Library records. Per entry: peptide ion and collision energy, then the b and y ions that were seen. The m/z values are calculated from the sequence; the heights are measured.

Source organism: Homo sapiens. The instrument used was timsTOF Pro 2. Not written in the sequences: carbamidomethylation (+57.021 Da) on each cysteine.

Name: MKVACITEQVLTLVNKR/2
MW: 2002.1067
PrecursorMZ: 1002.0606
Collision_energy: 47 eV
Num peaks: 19
260.143 16 b2
359.211 19 b3
417.257 88 y3
430.248 71 b4
516.325 45 y4
590.279 100 b5
629.409 51 y5
703.363 37 b6
730.457 32 y6
843.541 66 y7
1061.512 19 b9
1070.668 36 y9
1199.711 15 y10
1273.664 75 b11
1300.758 59 y11
1374.712 66 b12
1413.842 15 y12
1573.873 33 y13
1644.910 14 y14

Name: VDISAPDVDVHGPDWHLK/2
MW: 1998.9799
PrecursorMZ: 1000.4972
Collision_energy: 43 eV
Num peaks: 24
215.103 85 b2
328.187 32 b3
397.256 29 y3
415.219 44 b4
486.256 100 b5
583.309 78 b6
583.335 57 y4
698.336 100 b7
795.415 58 y6
797.404 92 b8
852.436 97 y7
912.431 90 b9
989.495 75 y8
1011.499 35 b10
1088.564 22 y9
1148.558 14 b11
1203.591 15 y10
1205.580 44 b12
1302.659 15 y11
1417.659 32 b14
1514.739 56 y13
1585.776 18 y14
1603.739 100 b15
1672.808 62 y15

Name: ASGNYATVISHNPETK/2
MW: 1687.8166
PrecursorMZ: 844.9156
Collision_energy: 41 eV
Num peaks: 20
248.160 45 y2
330.141 33 b4
377.203 29 y3
474.256 84 y4
493.204 55 b5
564.241 46 b6
588.299 78 y5
665.289 31 b7
725.358 34 y6
764.357 20 b8
812.390 100 y7
877.441 7 b9
925.474 43 y8
1024.542 32 y9
1101.532 22 b11
1125.590 47 y10
1196.627 54 y11
1215.575 20 b12
1359.690 6 y12
1441.671 27 b14

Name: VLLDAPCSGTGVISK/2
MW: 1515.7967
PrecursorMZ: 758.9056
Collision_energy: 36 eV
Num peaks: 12
213.160 83 b2
326.244 15 b3
503.319 18 y5
512.308 13 b5
661.388 28 y7
748.420 15 y8
856.423 13 b8
908.451 13 y9
1005.503 100 y10
1076.541 13 y11
1191.567 13 y12
1304.651 44 y13

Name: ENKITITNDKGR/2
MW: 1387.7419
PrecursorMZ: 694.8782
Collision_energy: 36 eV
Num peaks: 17
232.140 8 y2
244.093 34 b2
360.235 47 y3
372.188 33 b3
475.262 8 y4
485.272 55 b4
586.320 13 b5
589.305 41 y5
690.353 77 y6
699.404 8 b6
800.451 10 b7
803.437 46 y7
904.485 100 y8
1017.569 74 y9
1029.521 13 b9
1145.664 20 y10
1157.616 4 b10

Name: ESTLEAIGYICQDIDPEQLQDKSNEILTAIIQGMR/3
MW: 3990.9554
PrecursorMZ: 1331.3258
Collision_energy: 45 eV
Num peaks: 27
363.181 62 y3
431.214 36 b4
560.256 82 b5
604.324 30 y5
631.293 20 b6
744.377 33 b7
788.445 17 y7
801.399 53 b8
964.462 20 b9
1002.576 18 y9
1029.554 58 y18++
1077.546 17 b10
1142.602 20 y20++
1200.115 56 y21++
1237.577 35 b11
1317.616 56 b23++
1374.637 33 b24++
1378.200 30 y24++
1439.158 35 b25++
1458.215 30 y25++
1495.700 15 b26++
1514.758 20 y26++
1552.242 15 b27++
1593.746 38 b14
1596.289 100 y27++
1602.766 17 b28++
1624.800 17 y28++

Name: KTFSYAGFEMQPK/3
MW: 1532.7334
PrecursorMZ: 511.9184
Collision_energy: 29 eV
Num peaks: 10
244.166 67 y2
377.218 30 b3
390.191 82 y6++
464.250 38 b4
503.265 79 y4
632.307 79 y5
698.351 18 b6
755.372 100 b7
836.397 47 y7
902.441 32 b8

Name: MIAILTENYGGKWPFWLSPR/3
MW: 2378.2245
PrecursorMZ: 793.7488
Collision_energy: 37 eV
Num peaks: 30
245.132 35 b2
272.172 20 y2
316.169 82 b3
359.204 18 y3
429.253 83 b4
451.748 59 y7++
472.288 25 y4
542.337 8 b5
544.787 37 y8++
608.835 31 y9++
637.346 17 y10++
658.367 27 y5
665.856 43 y11++
772.427 40 b7
804.410 11 y13++
805.436 18 y6
902.488 100 y7
919.455 56 y15++
975.997 62 y16++
1032.539 29 y17++
1068.057 66 y18++
1088.568 37 y8
1106.555 38 b10
1124.599 32 y19++
1163.577 8 b11
1216.663 34 y9
1273.684 32 y10
1291.672 17 b12
1330.705 17 y11
1493.769 28 y12

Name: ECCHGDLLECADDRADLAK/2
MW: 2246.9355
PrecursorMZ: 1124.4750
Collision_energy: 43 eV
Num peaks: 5
673.399 85 y6
788.426 53 y7
1114.429 19 b9
1263.563 80 y11
1460.524 100 b12

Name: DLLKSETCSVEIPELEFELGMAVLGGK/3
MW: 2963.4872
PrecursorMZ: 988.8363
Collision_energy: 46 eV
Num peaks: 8
517.745 100 b9++
675.386 60 y7
732.407 17 y8
1034.482 78 b9
1121.602 95 y11
1133.551 57 b10
1250.645 17 y12
1589.824 45 y15

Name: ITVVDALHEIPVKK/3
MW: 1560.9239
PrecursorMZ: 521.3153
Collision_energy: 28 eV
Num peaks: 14
374.276 74 y3
425.761 78 y7++
471.329 96 y4
517.821 100 y9++
528.303 38 b5
575.335 44 y10++
584.413 55 y5
624.869 55 y11++
674.403 52 y12++
708.417 67 b13++
724.927 15 y13++
850.515 70 y7
963.599 14 y8
1248.731 60 y11

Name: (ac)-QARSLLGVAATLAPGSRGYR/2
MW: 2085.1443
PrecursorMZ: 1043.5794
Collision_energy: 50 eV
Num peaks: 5
485.247 81 b4
1219.654 32 y12
1375.744 74 y14
1488.828 100 y15
1601.912 94 y16

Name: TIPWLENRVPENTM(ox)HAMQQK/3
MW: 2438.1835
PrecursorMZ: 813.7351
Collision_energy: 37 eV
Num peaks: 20
275.171 56 y2
371.687 51 y6++
495.728 61 y8++
498.271 71 b4
505.775 35 b8++
534.270 25 y4
552.750 67 y9++
605.308 100 y5
617.271 52 y10++
665.798 13 y11++
742.366 73 y6
850.404 75 y14++
914.925 56 y15++
917.949 15 b15++
971.467 30 y16++
1064.507 35 y17++
1083.017 68 b18++
1109.610 35 b9
1113.033 37 y18++
1330.588 13 y11